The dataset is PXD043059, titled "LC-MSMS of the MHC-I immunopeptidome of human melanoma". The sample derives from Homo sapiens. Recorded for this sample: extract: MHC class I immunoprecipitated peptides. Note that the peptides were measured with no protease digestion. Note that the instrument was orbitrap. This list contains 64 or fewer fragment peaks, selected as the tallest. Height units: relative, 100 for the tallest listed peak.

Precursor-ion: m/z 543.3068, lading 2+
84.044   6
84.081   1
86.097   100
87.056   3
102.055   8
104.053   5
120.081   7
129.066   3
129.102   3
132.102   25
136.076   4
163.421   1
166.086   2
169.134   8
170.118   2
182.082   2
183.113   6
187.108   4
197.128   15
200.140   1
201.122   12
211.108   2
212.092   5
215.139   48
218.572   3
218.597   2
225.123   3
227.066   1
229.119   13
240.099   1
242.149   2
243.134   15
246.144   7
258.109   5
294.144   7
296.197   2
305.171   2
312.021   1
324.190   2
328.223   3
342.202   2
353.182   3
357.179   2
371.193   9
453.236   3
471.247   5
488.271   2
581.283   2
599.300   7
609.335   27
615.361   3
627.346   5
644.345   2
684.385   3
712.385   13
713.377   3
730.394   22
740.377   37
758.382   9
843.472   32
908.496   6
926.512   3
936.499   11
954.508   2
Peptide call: EIIDRMPVI - almost certain
Matched intensity: 79% | Bond coverage: 6 of 8 | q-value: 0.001 | Residues the ladder does not order: E1-I2, P7-V8
Matched peaks:
ion	m/z
imm. E-H2O	84.044
imm. L/I	86.097
a(1)	102.055
imm. M	104.053
y(1)	132.102
internal PV-CO	169.134
internal PV	197.128
internal ID-CO	201.122
a(2)	215.139
b(2)-H2O	225.123
internal ID	229.119
b(2)	243.134
b(5)-H2O(2+)	305.171
y(3)	328.223
internal IID	342.202
b(4)-H2O	453.236
b(4)	471.247
b(5)-H2O	609.335
y(5)	615.361
b(5)	627.346
y(6)-H2O	712.385
y(6)	730.394
b(6)-H2O	740.377
b(6)	758.382
y(7)	843.472
a(8)	926.512
b(8)-H2O	936.499
b(8)	954.508